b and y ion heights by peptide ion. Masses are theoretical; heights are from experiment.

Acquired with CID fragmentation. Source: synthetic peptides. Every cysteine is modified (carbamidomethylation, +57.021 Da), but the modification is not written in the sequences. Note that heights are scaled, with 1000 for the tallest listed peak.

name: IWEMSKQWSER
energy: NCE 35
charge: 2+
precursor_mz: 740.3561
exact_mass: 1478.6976
masses: [683.8141,1180.5415,705.3315,1051.4989,920.4584,577.2729,647.2858,590.7744,833.4265,429.2133,300.1707,903.4393,391.1936,1305.5933,526.2531,1089.5186,775.3807,417.2169,304.1616,1366.6208,1176.5507,560.2537,460.7329,653.3002,545.2629,353.1694,388.1940,452.2233]
heights: [1000,894,863,810,767,487,450,446,412,343,306,277,256,148,107,94,64,61,55,46,42,41,36,29,23,20,12,4]
annotation: ["y_10²⁺","y_9","y_5","y_8","y_7","y_4","b_5","y_9²⁺","y_6","b_3","b_2","b_7","y_3","b_10","y_8²⁺","b_8","b_6","y_6²⁺","y_2","y_10","b_9","b_4","y_7²⁺","b_10²⁺","b_8²⁺","y_5²⁺","b_6²⁺","b_7²⁺"]

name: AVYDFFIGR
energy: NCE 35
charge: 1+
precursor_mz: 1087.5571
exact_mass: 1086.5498
masses: [639.3613,743.3399,754.3882,492.2929,596.2715,856.4240,449.2031,345.2245,917.4516,334.1761,1016.5200,913.4454]
heights: [1000,48,35,34,27,21,14,11,11,6,5,4]
annotation: ["y_5","b_6","y_6","y_4","b_5","b_7","b_4","y_3","y_7","b_3","y_8","b_8"]

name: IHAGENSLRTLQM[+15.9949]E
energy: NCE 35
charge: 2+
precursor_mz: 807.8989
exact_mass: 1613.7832
masses: [1364.6475,734.3723,751.3568,660.8546,1192.6433,1293.6104,251.1503,793.3873,1320.7019,1107.5463,978.5115,322.1874,993.5034,295.0958,906.4713,508.2514,637.2861,822.4105,622.2944,423.1544,1079.5592,709.3264,1236.5889,596.8253,647.3088,536.2385,540.2833,379.2088,682.8274,618.7981,355.1668,489.7594,1467.7373,554.2768,497.2553,1501.7064]
heights: [1000,832,776,618,390,354,276,263,260,235,225,204,138,119,117,114,112,107,106,94,92,83,65,49,36,35,34,27,27,27,19,15,12,10,8,1]
annotation: ["y_12","b_13²⁺","y_13²⁺","b_12²⁺","b_11","y_11","b_2","y_6","b_12","y_9","b_9","b_3","y_8","y_2","y_7","b_5","y_5","b_8","b_6","y_3","b_10","b_7","y_10","b_11²⁺","y_11²⁺","y_4","b_10²⁺","b_4","y_12²⁺","y_10²⁺","b_7²⁺","b_9²⁺","b_13","y_9²⁺","y_8²⁺","y_13"]

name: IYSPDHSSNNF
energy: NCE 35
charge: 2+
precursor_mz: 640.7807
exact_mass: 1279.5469
masses: [1004.4068,558.2413,917.3748,277.1547,364.1867,502.7070,584.2387,1001.4323,576.2664,887.3893,705.2951,1115.4752,280.1292,800.3574,568.2361,713.3253,501.2198,459.1910,1167.4701,394.1721,481.2041,410.6646,820.3220,444.1983,353.1512,357.1663]
heights: [1000,595,504,331,262,250,240,138,104,65,62,59,57,55,55,54,49,47,44,23,19,16,15,12,11,8]
annotation: ["y_9","b_10²⁺","y_8","b_2","b_3","y_9²⁺","y_10²⁺","b_9","b_5","b_8","y_6","b_10","y_2","b_7","y_5","b_6","b_9²⁺","y_8²⁺","y_10","y_3","y_4","y_7²⁺","y_7","b_8²⁺","y_6²⁺","b_6²⁺"]

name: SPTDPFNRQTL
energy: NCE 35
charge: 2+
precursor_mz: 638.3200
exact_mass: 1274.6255
masses: [875.4734,572.7727,401.1667,438.2403,990.5003,594.8040,546.2776,1043.4905,522.2489,631.3522,1091.5480,517.3093,778.4206,915.4319,233.1496,759.3308,286.1397,495.7538,498.2195,185.0921,458.2196,645.2878,361.2082,1144.5382,1188.6007,316.1797]
heights: [1000,753,532,262,175,172,128,119,102,86,82,80,52,52,49,34,33,26,24,19,16,15,6,5,3,2]
annotation: ["y_7","b_10²⁺","b_4","y_7²⁺","y_8","y_10²⁺","y_9²⁺","b_9","b_9²⁺","y_5","y_9","y_4","y_6","b_8","y_2","b_7","b_3","y_8²⁺","b_5","b_2","b_8²⁺","b_6","y_3","b_10","y_10","y_5²⁺"]

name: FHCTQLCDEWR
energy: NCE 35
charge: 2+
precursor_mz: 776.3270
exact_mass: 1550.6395
masses: [1267.5194,285.1346,1107.4888,702.7928,878.3825,765.2985,445.1653,1062.4132,361.1983,1191.4558,490.2408,1006.4411,674.2715,605.2678,787.3556,546.2130,1377.5350,634.2634,947.3862,531.7102,689.2712,383.1529,596.2315,394.1814,474.1967,1404.5784]
heights: [1000,461,420,368,230,196,184,159,159,153,130,129,125,113,75,73,66,49,47,37,16,13,12,12,11,10]
annotation: ["y_9","b_2","y_8","y_10²⁺","y_6","y_5","b_3","b_8","y_2","b_9","y_3","y_7","b_5","y_4","b_6","b_4","b_10","y_9²⁺","b_7","b_8²⁺","b_10²⁺","y_5²⁺","b_9²⁺","b_6²⁺","b_7²⁺","y_10"]

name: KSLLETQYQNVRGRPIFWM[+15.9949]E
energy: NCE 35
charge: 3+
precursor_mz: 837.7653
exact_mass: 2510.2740
masses: [1192.0968,1035.4967,1092.0387,970.9754,1148.5808,920.4516,856.4223,730.8964,994.4815,1051.5029,571.3450,1016.0604,442.3024,963.5146,1109.1000,759.4072,800.4512,710.8613,672.3926,329.2183,628.2436,481.1751,295.0958,526.2551,1205.6161,741.3276,604.3057,652.8459,838.3804,482.2609,603.3117,1207.6041,1304.6844,546.2902,1306.6725,286.1761,1548.7740,1420.7155,1460.7856,1711.8373]
heights: [1000,490,442,430,405,101,75,57,50,35,31,31,28,26,25,21,21,18,17,15,14,14,13,9,8,7,6,6,4,4,4,3,3,2,2,1,1,1,1,1]
annotation: ["y_19²⁺","y_16²⁺","y_17²⁺","y_15²⁺","y_18²⁺","y_14²⁺","y_13²⁺","b_12²⁺","y_7","y_8","b_5","b_17²⁺","b_4","b_8","b_18²⁺","b_13²⁺","b_7","y_11²⁺","b_6","b_3","y_4","y_3","y_2","y_8²⁺","b_10","y_5","y_9²⁺","b_11²⁺","y_6","b_8²⁺","b_10²⁺","y_9","b_11","b_9²⁺","y_10","b_5²⁺","y_12","y_11","b_12","y_13"]